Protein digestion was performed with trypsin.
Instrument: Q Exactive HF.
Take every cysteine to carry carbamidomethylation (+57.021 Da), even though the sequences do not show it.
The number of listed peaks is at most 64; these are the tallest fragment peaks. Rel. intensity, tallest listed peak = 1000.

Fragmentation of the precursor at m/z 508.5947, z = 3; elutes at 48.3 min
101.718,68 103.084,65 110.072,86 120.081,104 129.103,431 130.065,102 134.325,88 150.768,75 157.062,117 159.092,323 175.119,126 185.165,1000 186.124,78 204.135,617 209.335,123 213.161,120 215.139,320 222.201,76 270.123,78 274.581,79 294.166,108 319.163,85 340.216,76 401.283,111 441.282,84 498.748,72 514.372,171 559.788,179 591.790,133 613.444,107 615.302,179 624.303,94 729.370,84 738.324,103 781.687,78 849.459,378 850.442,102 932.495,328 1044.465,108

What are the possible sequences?
VLEWM[+15.9949]FNRIDGK
P(correct): 99%
Next best: -

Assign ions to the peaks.
* 120.081 = F immonium
* 129.103 = y1-H2O
* 159.092 = W immonium
* 185.165 = a2
* 186.124 = y2-H2O
* 204.135 = y2
* 213.161 = b2
* 319.163 = y3
* 498.748 = y8^2+
* 559.788 = y9-CH4SO^2+
* 591.790 = y9^2+
* 849.459 = y7
* 932.495 = y8-CH4SO

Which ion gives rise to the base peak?
m/z 185.165: a2, the first 2 residues (VL), charge 1+, minus CO.

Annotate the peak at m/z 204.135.
The ion y2 accounts for m/z 204.135: the last 2 residues (GK), charge 1+.

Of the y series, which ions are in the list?
y2, y3, y7, y8 and y9.

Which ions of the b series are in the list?
b2.